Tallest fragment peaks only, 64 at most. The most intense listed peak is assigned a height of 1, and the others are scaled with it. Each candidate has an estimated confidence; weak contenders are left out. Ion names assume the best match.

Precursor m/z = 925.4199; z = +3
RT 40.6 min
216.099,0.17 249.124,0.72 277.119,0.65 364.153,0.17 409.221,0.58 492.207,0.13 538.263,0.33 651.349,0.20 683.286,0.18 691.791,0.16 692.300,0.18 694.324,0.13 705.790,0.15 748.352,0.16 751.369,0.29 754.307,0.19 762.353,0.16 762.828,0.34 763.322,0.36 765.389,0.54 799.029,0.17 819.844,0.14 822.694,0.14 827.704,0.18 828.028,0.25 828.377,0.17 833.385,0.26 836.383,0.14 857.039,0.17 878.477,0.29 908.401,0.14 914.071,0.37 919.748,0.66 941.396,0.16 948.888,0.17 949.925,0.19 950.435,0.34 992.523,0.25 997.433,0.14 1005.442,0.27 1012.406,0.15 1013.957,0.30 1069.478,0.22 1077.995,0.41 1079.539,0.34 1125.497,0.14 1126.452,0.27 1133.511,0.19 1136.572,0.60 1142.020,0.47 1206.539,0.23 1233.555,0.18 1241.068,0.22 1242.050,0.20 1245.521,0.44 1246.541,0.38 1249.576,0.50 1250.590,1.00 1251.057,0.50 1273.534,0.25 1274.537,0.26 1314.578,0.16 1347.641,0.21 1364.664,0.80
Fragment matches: nothing assigned
Best match: none found
Measured neutral mass: 2773.238 Da

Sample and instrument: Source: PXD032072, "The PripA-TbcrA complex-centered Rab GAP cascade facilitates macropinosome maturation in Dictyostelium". The sample derives from Dictyostelium discoideum. Proteins were proteolysed with trypsin. Precursors were fragmented using HCD; instrument: Q Exactive.